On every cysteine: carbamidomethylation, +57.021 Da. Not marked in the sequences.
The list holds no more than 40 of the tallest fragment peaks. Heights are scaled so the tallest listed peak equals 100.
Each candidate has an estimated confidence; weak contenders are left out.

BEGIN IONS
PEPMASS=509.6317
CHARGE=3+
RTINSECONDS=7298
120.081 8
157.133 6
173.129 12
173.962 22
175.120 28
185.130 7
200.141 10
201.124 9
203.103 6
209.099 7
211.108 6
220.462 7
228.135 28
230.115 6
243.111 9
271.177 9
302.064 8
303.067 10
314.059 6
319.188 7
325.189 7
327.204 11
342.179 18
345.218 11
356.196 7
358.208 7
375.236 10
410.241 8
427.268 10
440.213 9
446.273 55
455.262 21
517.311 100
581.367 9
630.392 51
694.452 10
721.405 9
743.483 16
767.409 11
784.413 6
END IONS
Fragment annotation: {"157.133": "internal IA-CO", "173.129": "internal VT-CO", "175.120": "y1", "185.130": "internal IA", "200.141": "a2", "201.124": "internal VT", "211.108": "b2-NH3", "228.135": "b2", "230.115": "internal AAS", "243.111": "internal QN", "271.177": "y2-NH3", "327.204": "internal NIV", "342.179": "b3", "356.196": "internal QNI", "358.208": "y3-NH3", "375.236": "y3", "427.268": "a4", "446.273": "y4", "455.262": "b4", "517.311": "y5", "630.392": "y6", "743.483": "y7", "784.413": "b7"}
Best candidate: VQNIVTEIIAASIR (fairly high, 90%)
Mods: none
Error: -6.2 ppm
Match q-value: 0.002
Measured neutral mass: 1525.873 Da

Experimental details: Conditions of this sample: organism: Clostridium kluyveri-dominated enrichment culture; material: cell pellet; medium: mineral medium. Cleavage enzyme: trypsin. The instrument in this experiment was Q Exactive; ions were fragmented by HCD.